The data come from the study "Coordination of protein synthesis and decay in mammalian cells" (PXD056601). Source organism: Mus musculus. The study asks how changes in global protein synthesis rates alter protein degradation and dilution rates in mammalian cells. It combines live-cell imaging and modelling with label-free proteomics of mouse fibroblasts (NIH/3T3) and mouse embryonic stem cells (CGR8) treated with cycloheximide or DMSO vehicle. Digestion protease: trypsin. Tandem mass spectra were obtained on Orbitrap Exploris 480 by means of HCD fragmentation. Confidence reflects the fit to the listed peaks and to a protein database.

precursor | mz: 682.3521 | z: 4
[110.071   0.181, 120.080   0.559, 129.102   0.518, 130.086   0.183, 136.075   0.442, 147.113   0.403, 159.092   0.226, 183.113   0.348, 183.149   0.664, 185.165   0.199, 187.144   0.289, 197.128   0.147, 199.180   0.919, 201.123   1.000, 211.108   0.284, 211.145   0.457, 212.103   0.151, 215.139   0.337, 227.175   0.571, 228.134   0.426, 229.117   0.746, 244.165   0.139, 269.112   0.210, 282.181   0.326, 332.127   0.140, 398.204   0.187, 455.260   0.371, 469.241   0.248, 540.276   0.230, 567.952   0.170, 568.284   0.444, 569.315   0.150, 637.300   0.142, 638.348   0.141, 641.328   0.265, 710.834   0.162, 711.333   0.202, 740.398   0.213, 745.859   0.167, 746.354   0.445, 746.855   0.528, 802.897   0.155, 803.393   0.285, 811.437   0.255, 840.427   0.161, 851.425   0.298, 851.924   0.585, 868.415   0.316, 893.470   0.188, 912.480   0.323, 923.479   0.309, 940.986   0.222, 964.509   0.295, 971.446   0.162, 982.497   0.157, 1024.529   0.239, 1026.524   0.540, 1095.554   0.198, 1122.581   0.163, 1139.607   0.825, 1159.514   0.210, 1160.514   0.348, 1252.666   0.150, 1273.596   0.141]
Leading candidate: LTLVC[+57.0215]STAPGPLELDLTGDLESFKK with a sodium ion in place of a proton (+21.982 Da); the site is not settled [low, 40%]
Measured neutral mass: 2725.379 Da
Fragment annotation:
[110.071   0.181 unknown, 120.080   0.559 imm F, 129.102   0.518 y1-H2O+, 130.086   0.183 y1-NH3+, 136.075   0.442 unknown, 147.113   0.403 y1+, 159.092   0.226 unknown, 183.113   0.348 unknown, 183.149   0.664 unknown, 185.165   0.199 unknown, 187.144   0.289 a2+, 197.128   0.147 b2-H2O+, 199.180   0.919 unknown, 201.123   1.000 unknown, 211.108   0.284 unknown, 211.145   0.457 unknown, 212.103   0.151 unknown, 215.139   0.337 b2+, 227.175   0.571 unknown, 228.134   0.426 unknown, 229.117   0.746 unknown, 244.165   0.139 unknown, 269.112   0.210 unknown, 282.181   0.326 unknown, 332.127   0.140 unknown, 398.204   0.187 unknown, 455.260   0.371 unknown, 469.241   0.248 unknown, 540.276   0.230 unknown, 567.952   0.170 unknown, 568.284   0.444 unknown, 569.315   0.150 y10++, 637.300   0.142 unknown, 638.348   0.141 y5+, 641.328   0.265 unknown, 710.834   0.162 unknown, 711.333   0.202 unknown, 740.398   0.213 unknown, 745.859   0.167 unknown, 746.354   0.445 unknown, 746.855   0.528 unknown, 802.897   0.155 unknown, 803.393   0.285 unknown, 811.437   0.255 unknown, 840.427   0.161 unknown, 851.425   0.298 unknown, 851.924   0.585 unknown, 868.415   0.316 unknown, 893.470   0.188 unknown, 912.480   0.323 unknown, 923.479   0.309 y8+, 940.986   0.222 y17++, 964.509   0.295 unknown, 971.446   0.162 unknown, 982.497   0.157 b10-H2O+, 1024.529   0.239 y9+, 1026.524   0.540 unknown, 1095.554   0.198 unknown, 1122.581   0.163 unknown, 1139.607   0.825 unknown, 1159.514   0.210 unknown, 1160.514   0.348 unknown, 1252.666   0.150 unknown, 1273.596   0.141 unknown]